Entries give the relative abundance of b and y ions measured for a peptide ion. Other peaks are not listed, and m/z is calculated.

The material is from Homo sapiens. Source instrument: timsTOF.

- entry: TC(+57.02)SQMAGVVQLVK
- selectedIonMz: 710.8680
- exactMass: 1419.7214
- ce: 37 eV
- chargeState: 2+
262.086; 504 b2+ | 359.265; 1000 y3+ | 477.176; 594 b4+ | 487.324; 526 y4+ | 586.392; 617 y5+ | 608.217; 293 b5+ | 742.482; 707 y7+ | 813.519; 737 y8+ | 835.344; 481 b8+ | 934.412; 301 b9+
944.560; 519 y9+ | 1072.618; 83 y10+ | 1159.650; 489 y11+
//

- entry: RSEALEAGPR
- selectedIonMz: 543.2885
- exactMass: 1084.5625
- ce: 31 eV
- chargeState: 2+
373.183; 1000 b3+ | 444.220; 82 b4+ | 529.273; 910 y5+ | 642.357; 951 y6+ | 686.347; 434 b6+ | 713.394; 738 y7+ | 814.405; 705 b8+ | 842.437; 402 y8+ | 911.458; 746 b9+ | 929.469; 787 y9+
//

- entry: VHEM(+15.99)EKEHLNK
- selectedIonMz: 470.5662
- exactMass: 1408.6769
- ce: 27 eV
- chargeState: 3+
261.156; 376 y2+ | 366.177; 569 b3+ | 374.240; 477 y3+ | 449.243; 725 y7++ | 511.299; 771 y4+ | 513.213; 1000 b4+ | 518.729; 697 b8++ | 587.282; 725 y9++ | 640.341; 495 y5+ | 655.812; 725 y10++
768.436; 330 y6+
//